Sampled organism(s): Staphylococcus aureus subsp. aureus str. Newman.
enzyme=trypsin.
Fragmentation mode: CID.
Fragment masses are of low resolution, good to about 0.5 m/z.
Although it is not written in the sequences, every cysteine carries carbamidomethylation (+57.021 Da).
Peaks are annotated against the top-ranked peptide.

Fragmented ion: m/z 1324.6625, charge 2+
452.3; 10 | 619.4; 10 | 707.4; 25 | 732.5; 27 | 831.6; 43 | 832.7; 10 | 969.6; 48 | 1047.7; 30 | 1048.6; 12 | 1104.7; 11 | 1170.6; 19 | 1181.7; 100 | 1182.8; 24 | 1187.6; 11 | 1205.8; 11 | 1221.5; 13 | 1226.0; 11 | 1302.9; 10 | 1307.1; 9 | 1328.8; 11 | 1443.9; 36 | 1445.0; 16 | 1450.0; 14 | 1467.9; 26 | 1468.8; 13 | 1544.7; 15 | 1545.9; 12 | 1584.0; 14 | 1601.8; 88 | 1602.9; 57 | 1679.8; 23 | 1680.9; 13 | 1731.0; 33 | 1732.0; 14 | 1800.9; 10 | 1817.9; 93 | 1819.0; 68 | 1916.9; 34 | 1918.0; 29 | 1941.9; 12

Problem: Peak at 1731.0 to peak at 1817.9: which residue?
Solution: It works out to 86.9, which fits serine (S) (residue mass 87.0).

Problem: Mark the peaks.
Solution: y(4) 452.3 | y(7) +AAL 707.4 | y(9) +FD 969.6 | y(11) +PD 1181.7 | y(12) +F 1328.8 | y(13) +D 1443.9 | y(14) +T 1544.7 | y(15) +G 1601.8 | y(16) +E 1731.0 | y(17) +S 1817.9 | y(18) +V 1916.9 | y(22)++ 1226.0 | b(5) 619.4 | b(6) +I 732.5 | b(7) +V 831.6 | b(9) +SE 1047.7 | b(10) +G 1104.7 | b(11) +T 1205.8 | b(13) +DF 1467.9 | b(15) +PD 1679.8 | b(17) +FD 1941.9 | y(15)-H2O 1584.0 | y(17)-NH3 1800.9 | b(11)-H2O 1187.6 | b(12)-H2O 1302.9 | b(13)-H2O 1450.0 | b(7) M+1 832.7 | b(9) M+1 1048.6 | y(11) M+1 1182.8 | y(13) M+1 1445.0 | b(13) M+1 1468.8 | y(14) M+1 1545.9 | y(15) M+1 1602.9 | b(15) M+1 1680.9 | y(16) M+1 1732.0 | y(17) M+1 1819.0 | y(18) M+1 1918.0

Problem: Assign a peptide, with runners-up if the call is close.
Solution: VVYKEIVSEGTDFPDFDAALAAYK
Confidence in the match: 99%

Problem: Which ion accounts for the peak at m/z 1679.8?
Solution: The peak at m/z 1679.8 comes from b(15), that is, the first 15 residues (VVYKEIVSEGTDFPD), charge 1+.

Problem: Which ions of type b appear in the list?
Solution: b5, b6, b7, b9, b10, b11, b13, b15 and b17.

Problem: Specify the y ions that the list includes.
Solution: y4, y7, y9, y11, y12, y13, y14, y15, y16, y17, y18 and y22.

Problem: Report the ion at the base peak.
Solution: Ion: y(11). m/z: 1181.7. Corresponds to the last 11 residues (PDFDAALAAYK), charge 1+.